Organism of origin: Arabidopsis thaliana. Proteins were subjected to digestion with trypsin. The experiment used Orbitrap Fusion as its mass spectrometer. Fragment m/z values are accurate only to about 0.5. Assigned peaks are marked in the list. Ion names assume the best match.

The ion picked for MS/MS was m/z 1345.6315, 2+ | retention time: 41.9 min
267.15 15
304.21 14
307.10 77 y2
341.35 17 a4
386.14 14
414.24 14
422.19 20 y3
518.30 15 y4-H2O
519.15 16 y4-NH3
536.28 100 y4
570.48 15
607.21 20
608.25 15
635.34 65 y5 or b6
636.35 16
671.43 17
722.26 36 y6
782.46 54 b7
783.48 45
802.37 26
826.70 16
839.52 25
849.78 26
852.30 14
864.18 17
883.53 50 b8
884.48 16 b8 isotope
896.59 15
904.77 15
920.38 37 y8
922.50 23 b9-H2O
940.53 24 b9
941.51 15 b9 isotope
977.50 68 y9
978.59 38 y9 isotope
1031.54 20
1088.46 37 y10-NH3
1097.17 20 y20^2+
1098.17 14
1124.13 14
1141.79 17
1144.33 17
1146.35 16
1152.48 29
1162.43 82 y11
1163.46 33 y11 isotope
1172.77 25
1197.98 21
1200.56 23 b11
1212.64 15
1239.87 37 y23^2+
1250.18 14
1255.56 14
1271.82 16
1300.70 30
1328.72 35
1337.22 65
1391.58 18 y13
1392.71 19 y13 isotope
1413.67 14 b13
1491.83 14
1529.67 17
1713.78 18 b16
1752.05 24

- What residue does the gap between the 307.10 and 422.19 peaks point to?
  Difference 115.09, in line with aspartate (D) (residue mass 115.03).

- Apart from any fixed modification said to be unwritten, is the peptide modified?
  Yes: carbamidomethylation on C24.

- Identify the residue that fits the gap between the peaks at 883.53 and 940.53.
  Peak-to-peak difference 57.00; matches glycine (G), residue mass 57.02.

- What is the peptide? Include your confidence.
  IVGVEHFTGPYVNDGQGPTSVNDC[+57.0215]K
How sure: high, 99%
Not ruled out: none close

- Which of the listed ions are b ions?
  b7, b8, b9, b11, b13 and b16.